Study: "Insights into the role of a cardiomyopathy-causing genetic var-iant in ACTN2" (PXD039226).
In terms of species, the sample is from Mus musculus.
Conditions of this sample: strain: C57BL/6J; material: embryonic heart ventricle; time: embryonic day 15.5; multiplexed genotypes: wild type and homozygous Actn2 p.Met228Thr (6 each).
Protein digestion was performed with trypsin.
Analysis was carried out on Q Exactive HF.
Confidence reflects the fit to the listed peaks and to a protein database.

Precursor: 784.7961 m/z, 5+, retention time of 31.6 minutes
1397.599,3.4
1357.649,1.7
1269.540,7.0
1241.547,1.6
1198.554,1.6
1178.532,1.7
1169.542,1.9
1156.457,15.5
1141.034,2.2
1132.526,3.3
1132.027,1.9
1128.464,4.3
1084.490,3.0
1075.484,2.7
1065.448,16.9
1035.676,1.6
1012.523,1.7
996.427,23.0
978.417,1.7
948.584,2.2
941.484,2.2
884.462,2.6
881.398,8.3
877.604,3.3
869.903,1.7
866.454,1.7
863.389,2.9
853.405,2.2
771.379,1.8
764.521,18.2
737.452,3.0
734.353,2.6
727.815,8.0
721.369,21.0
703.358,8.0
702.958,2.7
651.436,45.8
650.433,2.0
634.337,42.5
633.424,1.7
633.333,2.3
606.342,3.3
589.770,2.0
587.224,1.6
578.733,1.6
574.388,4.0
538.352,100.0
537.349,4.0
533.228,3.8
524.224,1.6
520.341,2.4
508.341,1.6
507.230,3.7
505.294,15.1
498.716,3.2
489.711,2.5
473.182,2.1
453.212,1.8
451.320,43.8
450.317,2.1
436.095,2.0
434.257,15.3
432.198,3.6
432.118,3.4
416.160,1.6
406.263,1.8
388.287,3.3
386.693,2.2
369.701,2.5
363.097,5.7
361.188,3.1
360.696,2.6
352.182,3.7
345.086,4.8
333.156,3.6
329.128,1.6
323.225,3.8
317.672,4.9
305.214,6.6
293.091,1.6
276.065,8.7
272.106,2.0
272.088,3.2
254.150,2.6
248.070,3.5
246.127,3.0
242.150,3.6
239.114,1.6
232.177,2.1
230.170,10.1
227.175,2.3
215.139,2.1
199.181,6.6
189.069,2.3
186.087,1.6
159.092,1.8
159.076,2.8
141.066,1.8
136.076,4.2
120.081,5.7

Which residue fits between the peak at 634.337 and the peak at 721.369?
Observed difference: 87.032. Matching residue: serine (S). Residue mass: 87.032.

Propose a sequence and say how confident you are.
[TMTpro]-EAESC[Carbamidomethyl]DC[Carbamidomethyl]LQGFQLTHSLGGGTGSGMGTLLISK[TMTpro] 99%

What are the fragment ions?
120.081 F immonium, 141.066 int. GT-H2O, 159.076 int. GT, 186.087 int. QG, 189.069 int. GM, 199.181 int. LL-CO, 215.139 int. LT, 227.175 int. LL, 239.114 int. TH, 242.150 int. LQ, 248.070 int. SC[Carbamidomethyl], 276.065 int. C[Carbamidomethyl]D, 305.214 tag ion, 333.156 int. QGF, 345.086 int. SC[Carbamidomethyl]D-H2O, 363.097 int. SC[Carbamidomethyl]D, 406.263 a1, 434.257 b1, 436.095 int. C[Carbamidomethyl]DC[Carbamidomethyl], 451.320 y1, 505.294 b2, 520.341 y2-H2O, 538.352 y2, 606.342 a3, 633.424 y3-H2O, 634.337 b3, 651.436 y3, 703.358 b4-H2O, 721.369 b4, 764.521 y4, 853.405 a5, 863.389 b5-H2O, 877.604 y5, 881.398 b5, 978.417 b6-H2O, 996.427 b6, 1035.676 y7, 1075.484 b16-H2O²⁺, 1084.490 b16²⁺, 1128.464 a7, 1132.027 b17-H2O²⁺, 1132.526 b17-NH3²⁺, 1141.034 b17²⁺, 1156.457 b7, 1169.542 b18²⁺, 1241.547 a8, 1269.540 b8, 1397.599 b9

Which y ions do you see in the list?
y1, y2, y3, y4, y5 and y7.

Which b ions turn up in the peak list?
b1, b2, b3, b4, b5, b6, b7, b8, b9, b16, b17 and b18.